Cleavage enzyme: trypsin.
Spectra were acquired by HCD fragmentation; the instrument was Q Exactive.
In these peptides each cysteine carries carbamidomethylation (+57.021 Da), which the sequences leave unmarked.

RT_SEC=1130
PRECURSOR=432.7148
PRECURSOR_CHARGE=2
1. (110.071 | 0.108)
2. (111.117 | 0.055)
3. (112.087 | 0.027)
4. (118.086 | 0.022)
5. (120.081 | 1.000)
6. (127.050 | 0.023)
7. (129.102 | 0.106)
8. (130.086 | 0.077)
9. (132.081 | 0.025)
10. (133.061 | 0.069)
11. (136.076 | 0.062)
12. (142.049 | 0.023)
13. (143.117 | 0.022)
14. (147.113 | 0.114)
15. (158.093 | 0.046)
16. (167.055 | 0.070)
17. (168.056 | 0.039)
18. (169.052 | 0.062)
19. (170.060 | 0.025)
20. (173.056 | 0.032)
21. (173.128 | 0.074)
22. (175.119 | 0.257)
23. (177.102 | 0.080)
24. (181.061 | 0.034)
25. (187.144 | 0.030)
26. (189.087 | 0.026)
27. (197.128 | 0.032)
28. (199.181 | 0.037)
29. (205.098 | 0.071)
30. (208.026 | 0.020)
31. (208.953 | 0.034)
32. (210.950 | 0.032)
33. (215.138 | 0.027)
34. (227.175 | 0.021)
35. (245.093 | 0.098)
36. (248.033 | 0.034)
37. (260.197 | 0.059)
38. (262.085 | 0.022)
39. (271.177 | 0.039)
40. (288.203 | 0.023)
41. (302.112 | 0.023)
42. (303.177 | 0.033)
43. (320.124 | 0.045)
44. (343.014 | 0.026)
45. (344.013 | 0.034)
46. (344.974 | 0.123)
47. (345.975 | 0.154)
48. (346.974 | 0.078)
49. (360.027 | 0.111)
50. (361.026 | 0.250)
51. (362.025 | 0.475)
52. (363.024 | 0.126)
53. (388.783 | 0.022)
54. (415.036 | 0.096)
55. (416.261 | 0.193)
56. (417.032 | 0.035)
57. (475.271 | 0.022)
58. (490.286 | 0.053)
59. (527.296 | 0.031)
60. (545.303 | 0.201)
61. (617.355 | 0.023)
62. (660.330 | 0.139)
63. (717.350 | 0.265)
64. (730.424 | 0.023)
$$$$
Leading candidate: FGDEGALR [almost certain]
PTMs: none; Molecular formula: C37H57N11O13; Calculated mass: 863.4137 Da; Share of listed intensity explained: 44%; Backbone bonds with an ion: 6 of 7
Annotated peaks: 112.087 is immonium R-17, 120.081 is immonium F, 158.093 is y1-17, 173.056 is int. GD, 175.119 is y1, 177.102 is a2, 205.098 is b2, 271.177 is y2-17, 288.203 is y2, 302.112 is b3-18, 320.124 is b3, 416.261 is y4, 527.296 is y5-18, 545.303 is y5, 660.330 is y6, 717.350 is y7